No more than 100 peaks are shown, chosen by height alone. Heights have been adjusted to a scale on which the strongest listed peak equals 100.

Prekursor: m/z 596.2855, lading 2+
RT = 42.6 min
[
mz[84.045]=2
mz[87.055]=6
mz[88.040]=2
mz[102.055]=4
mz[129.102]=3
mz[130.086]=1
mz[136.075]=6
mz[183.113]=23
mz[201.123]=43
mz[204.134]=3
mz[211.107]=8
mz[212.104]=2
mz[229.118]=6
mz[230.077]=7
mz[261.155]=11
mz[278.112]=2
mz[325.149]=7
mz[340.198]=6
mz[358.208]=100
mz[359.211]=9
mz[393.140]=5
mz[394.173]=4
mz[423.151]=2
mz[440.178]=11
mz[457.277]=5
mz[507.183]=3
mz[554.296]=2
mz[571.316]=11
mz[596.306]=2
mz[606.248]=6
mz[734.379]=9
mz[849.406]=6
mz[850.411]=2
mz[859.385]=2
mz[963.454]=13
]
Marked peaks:
imm. E-H2O 84.045
imm. N 87.055
imm. D 88.040
a1 102.055
y1-H2O 129.102
y1-NH3 130.086
imm. Y 136.075
a2 201.123
y2 204.134
b2-H2O 211.107
int PGG 212.104
b2 229.118
int ND 230.077
y3 261.155
int YN 278.112
b3-H2O 325.149
y4-H2O 340.198
y4 358.208
y4 13C 359.211
int NDY 393.140
b4-H2O 440.178
y5 457.277
int NDYN 507.183
y6-NH3 554.296
y6 571.316
y7 734.379
y8 849.406
y8 13C 850.411
y9 963.454
First choice: EVNDYNVPGGK (99%)
Modified residues: none | Precursor error: -0.3 ppm | Intensity explained: 88% | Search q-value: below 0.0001 | Organism: Chlamydomonas reinhardtii | Observed mass: 1190.556 Da | Order taken from the database: E1-V2, G10-K11

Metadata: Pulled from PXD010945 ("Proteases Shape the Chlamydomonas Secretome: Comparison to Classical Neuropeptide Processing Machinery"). Sample origin: Chlamydomonas reinhardtii. The sample: material: soluble secretome of mating gametes; extract: SDS-PAGE gel slice, tryptic digest. The peptides result from digestion with trypsin. Instrument used: Orbitrap Fusion.